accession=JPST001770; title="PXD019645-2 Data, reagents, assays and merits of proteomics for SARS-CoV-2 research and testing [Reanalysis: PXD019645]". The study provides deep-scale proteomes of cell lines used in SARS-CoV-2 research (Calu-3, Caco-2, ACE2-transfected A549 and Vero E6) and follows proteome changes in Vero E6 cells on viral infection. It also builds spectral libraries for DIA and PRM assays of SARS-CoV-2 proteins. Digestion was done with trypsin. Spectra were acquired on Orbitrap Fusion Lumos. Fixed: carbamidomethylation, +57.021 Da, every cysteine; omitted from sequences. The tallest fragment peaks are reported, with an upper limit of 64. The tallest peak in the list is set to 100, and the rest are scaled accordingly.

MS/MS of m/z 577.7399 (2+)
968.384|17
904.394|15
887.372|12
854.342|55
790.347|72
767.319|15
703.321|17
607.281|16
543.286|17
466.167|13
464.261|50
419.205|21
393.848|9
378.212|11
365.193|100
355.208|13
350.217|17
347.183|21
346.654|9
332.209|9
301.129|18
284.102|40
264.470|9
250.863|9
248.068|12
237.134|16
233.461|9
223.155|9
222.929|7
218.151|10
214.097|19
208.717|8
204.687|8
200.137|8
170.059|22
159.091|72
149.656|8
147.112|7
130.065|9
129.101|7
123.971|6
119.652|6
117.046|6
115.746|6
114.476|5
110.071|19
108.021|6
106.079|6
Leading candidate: WNSCSTPM[Oxidation]R [99%]
PTMs: oxidation on M8 | Matched intensity: 41% | Bond coverage: 5 of 8 | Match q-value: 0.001 | Stretches of unproven order: S5-T6, P7-R9
Peak assignments: imm W 159.091 | y7-CH4SO 790.347 | y7 854.342 | b2-NH3 284.102 | y3 419.205 | b2 301.129 | y8 968.384 | y5-CH4SO 543.286 | y5 607.281 | y6 767.319 | y3-CH4SO 355.208